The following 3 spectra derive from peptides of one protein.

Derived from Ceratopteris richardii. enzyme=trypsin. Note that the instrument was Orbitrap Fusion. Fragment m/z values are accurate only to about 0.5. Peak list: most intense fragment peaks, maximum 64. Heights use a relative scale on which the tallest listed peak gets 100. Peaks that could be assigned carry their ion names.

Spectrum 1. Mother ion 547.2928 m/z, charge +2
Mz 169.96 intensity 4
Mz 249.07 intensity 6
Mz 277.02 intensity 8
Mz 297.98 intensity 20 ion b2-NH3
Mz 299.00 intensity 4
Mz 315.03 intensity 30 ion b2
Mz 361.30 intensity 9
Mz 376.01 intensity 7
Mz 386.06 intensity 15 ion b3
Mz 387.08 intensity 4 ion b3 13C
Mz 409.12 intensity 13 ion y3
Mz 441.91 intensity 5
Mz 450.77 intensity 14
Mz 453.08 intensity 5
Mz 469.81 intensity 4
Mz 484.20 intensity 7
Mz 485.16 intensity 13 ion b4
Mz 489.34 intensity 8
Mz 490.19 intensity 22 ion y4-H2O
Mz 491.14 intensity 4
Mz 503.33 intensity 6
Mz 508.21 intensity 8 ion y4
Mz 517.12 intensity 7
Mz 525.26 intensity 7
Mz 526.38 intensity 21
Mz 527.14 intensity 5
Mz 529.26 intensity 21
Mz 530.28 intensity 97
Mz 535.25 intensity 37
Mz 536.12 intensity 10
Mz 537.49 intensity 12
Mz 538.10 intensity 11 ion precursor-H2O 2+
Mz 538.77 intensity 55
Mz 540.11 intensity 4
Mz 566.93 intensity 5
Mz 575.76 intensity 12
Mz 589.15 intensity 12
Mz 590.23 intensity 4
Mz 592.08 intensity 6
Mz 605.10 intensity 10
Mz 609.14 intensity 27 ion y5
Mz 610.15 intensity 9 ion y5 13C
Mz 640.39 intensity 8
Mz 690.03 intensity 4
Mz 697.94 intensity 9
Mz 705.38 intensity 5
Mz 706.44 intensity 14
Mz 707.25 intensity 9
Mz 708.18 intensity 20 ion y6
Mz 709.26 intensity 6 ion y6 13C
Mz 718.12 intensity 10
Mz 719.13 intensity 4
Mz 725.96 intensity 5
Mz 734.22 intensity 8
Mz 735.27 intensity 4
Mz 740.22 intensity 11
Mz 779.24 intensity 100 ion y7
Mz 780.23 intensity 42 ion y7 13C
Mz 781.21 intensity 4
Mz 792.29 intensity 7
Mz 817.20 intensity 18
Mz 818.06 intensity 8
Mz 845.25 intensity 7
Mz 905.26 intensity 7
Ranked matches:
  WQAVTVYAR - 99%

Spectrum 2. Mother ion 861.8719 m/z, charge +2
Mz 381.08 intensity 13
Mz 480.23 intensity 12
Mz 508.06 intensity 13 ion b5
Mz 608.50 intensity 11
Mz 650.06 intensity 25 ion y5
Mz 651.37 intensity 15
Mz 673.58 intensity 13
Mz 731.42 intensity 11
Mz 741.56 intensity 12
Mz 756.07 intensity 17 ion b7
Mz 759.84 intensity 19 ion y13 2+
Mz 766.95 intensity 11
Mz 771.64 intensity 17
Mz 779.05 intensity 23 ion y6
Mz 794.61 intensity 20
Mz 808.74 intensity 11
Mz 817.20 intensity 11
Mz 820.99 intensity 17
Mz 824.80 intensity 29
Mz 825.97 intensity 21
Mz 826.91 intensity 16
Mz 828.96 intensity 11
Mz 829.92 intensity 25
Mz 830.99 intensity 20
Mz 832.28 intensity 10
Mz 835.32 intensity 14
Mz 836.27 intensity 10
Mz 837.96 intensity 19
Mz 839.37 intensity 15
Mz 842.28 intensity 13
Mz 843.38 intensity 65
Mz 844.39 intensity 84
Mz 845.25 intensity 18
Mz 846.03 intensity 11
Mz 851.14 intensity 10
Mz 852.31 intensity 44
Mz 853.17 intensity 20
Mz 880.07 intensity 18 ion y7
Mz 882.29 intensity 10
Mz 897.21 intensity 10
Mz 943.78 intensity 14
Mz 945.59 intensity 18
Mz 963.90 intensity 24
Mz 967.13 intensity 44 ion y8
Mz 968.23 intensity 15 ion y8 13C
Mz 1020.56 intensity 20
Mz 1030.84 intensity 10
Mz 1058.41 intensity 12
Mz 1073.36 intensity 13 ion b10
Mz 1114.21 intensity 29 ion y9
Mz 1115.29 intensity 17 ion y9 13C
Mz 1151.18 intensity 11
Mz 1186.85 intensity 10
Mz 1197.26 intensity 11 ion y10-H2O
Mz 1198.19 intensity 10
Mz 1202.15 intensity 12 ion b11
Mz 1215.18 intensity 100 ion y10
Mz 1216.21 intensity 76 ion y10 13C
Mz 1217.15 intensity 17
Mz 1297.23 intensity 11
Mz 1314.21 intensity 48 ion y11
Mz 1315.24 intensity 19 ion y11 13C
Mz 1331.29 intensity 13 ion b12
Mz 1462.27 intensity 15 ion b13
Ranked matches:
  GFGFVTM[+15.9949]STEEEMNK - 99%

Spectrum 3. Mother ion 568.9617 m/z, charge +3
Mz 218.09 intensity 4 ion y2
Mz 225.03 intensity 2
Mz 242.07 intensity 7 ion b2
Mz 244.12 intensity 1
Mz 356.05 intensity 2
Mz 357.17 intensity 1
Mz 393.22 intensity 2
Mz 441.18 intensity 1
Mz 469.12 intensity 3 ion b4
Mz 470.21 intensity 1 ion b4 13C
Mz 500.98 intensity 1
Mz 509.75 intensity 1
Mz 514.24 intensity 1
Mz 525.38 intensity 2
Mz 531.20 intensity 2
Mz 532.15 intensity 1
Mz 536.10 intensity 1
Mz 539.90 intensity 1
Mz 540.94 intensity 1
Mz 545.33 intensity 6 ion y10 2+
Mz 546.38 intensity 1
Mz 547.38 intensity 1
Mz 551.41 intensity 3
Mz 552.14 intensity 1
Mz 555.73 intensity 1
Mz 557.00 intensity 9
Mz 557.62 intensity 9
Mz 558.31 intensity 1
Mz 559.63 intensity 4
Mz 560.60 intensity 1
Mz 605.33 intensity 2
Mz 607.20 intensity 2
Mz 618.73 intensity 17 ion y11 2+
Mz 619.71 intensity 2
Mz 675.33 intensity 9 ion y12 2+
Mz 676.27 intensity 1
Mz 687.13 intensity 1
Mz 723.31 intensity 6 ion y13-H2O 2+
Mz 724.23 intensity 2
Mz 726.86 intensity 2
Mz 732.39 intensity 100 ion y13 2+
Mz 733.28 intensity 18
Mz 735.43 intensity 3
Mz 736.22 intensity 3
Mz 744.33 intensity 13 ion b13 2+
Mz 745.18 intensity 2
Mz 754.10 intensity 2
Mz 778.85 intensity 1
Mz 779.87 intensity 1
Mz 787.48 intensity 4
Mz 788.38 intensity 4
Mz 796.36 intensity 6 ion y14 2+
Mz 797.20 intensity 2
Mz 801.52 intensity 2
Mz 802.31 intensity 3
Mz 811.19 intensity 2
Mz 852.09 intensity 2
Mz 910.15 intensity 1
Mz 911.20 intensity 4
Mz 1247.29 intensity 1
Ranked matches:
  LQNLFAQHGTVYDAK - 99%

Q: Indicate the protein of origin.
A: RRM domain-containing protein (KP509_23G030100, A0A8T2S0Q3).

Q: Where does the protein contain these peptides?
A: WQAVTVYAR (161-169), LQNLFAQHGTVYDAK (227-241), GFGFVTMSTEEEMNK (253-267).

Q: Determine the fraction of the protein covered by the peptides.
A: 13% coverage, from 39 of 294 residues.